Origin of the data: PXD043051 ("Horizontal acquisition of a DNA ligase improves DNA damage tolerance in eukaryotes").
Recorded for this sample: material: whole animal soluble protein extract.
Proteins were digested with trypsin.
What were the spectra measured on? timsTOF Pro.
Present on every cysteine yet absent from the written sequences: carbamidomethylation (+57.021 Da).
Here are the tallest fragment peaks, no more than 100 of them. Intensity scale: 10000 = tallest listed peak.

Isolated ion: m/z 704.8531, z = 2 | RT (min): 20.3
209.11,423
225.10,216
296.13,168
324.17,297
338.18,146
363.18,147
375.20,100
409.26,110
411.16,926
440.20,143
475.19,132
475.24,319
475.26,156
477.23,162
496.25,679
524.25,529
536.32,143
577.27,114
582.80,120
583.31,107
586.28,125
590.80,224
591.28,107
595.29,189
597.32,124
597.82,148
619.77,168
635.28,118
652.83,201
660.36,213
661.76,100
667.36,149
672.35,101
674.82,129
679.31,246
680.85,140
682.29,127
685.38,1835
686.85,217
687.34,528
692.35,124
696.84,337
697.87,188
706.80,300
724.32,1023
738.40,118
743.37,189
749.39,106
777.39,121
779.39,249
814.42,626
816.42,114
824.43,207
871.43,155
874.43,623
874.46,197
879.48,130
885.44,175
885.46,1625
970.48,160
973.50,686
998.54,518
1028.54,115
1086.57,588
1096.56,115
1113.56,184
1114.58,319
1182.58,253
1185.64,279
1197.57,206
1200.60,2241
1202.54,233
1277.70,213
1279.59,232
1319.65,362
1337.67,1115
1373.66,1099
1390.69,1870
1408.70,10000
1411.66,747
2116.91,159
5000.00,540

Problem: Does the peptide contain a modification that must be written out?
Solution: No modifications to list.

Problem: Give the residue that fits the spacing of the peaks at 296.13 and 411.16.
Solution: The residue mass of aspartate (D) is 115.03, which matches the gap of 115.03.

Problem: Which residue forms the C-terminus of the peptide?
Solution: It is arginine (R).

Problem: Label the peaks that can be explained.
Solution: {"209.11": "b2", "296.13": "b3", "338.18": "y2", "411.16": "b4", "475.24": "y3", "496.25": "a5", "524.25": "b5", "577.27": "b6-18", "595.29": "b6", "685.38": "y5", "724.32": "b7", "814.42": "y6", "885.46": "y7", "998.54": "y8", "1096.56": "y9-17", "1113.56": "y9", "1182.58": "y10-18", "1200.60": "y10", "1319.65": "y11-18", "1337.67": "y11", "1408.70": "parent"}

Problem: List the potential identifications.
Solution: AHSDIAEPLHYR
Est. probability: 0.99